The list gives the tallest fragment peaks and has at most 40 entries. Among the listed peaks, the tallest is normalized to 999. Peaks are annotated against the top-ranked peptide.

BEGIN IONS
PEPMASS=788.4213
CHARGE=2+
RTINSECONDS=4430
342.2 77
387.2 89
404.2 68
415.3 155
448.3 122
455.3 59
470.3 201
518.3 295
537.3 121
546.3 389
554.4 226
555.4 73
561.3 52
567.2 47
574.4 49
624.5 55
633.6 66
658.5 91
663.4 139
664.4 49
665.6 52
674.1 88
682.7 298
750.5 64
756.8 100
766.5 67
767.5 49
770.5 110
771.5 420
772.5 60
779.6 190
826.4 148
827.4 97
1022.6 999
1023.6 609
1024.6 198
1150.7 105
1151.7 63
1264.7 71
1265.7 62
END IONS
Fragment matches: {"537.3": "b5-NH3", "554.4": "b5", "555.4": "b5 13C", "663.4": "y5", "664.4": "y5 13C", "682.7": "y11++", "750.5": "b7", "779.6": "p-H2O++", "826.4": "y6", "827.4": "y6 13C", "1022.6": "y8", "1023.6": "y8 13C", "1150.7": "y9", "1151.7": "y9 13C", "1264.7": "y10", "1265.7": "y10 13C"}
Candidate sequences: {"IVVNQPVYNM(ox)LNR": "99%"}
Modified residues: oxidation on M10 | Formula: C69H114N20O20S | Precursor error: +2.6 ppm | Intensity explained: 53% | Backbone bonds with an ion: 6 of 12 | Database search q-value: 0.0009 | Protein's organism: Thermaerobacillus caldiproteolyticus

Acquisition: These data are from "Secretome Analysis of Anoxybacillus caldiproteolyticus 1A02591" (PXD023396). Derived from Thermaerobacillus caldiproteolyticus. Culture supernatant after 12 h at 55°C in casein medium; proteins precipitated with TCA/acetone, denatured in guanidine-HCl, reduced, alkylated, trypsin digested, ZipTip C18 desalted; LC-MS/MS on LTQ Orbitrap Elite. The sample: strain: 1A02591; material: culture supernatant (secretome); medium: casein medium (0.3% casein, 0.2% yeast extract, artificial seawater, pH 7.5); time: 12 h growth at 55°C; extract: TCA/acetone precipitated proteins, trypsin digest; genome: JAEILW000000000. Proteolysis was carried out with trypsin. Fragmentation was carried out by CID, with LTQ Orbitrap Elite as the instrument. Fragments were measured at unit resolution, so match them within 0.5 m/z.